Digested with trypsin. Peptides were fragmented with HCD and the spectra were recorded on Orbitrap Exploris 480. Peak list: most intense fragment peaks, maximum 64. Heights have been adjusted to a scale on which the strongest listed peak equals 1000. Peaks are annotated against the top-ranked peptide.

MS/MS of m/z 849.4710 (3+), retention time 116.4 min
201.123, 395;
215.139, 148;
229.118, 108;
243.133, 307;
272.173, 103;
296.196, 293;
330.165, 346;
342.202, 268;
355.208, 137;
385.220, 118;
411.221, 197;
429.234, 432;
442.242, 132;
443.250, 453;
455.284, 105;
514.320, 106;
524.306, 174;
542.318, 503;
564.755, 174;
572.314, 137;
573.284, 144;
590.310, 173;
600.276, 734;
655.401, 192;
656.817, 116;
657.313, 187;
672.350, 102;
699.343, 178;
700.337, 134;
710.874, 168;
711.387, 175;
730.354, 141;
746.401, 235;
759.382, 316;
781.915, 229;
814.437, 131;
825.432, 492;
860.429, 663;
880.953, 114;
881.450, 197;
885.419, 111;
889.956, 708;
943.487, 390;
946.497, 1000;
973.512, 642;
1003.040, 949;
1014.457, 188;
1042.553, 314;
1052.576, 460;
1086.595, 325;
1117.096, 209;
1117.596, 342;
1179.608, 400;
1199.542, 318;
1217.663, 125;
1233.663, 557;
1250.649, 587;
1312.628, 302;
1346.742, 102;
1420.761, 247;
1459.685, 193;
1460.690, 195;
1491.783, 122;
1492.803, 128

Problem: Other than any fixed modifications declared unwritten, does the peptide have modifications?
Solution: Negative.

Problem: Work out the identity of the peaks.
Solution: 272.173 y2 | 572.314 y6 | 814.437 y8 | 943.487 y9 | 1042.553 y10 | 1179.608 y11 | 590.310 y11^2 | 1250.649 y12 | 1420.761 y14 | 710.874 y14^2 | 1491.783 y15 | 746.401 y15^2 | 781.915 y16^2 | 825.432 y17^2 | 889.956 y18^2 | 946.497 y19^2 | 1003.040 y20^2 | 1052.576 y21^2 | 1117.096 y22^2 | 201.123 b2 | 443.250 b4 | 542.318 b5 | 655.401 b6 | 880.953 y18-H2O^2 | 881.450 y18-NH3^2 | 296.196 b3-H2O | 524.306 b5-H2O | 514.320 a5 | 215.139 int. LE-CO | 229.118 int. EV | 243.133 int. LE | 330.165 int. SLE | 342.202 int. LEV | 429.234 int. SLEV | 455.284 int. LEVI | 1117.596 y22^2 13C

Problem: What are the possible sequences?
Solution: ISLEVIIESAAGIAHVEEIAAASPR, fairly high

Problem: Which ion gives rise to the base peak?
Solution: Assignment for m/z 946.497: y19^2, i.e. the last 19 residues (IESAAGIAHVEEIAAASPR), charge 2+.

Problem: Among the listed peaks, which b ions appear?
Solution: b2, b4, b5 and b6.

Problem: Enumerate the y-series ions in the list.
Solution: y2, y6, y8, y9, y10, y11, y12, y14, y15, y16, y17, y18, y19, y20, y21 and y22.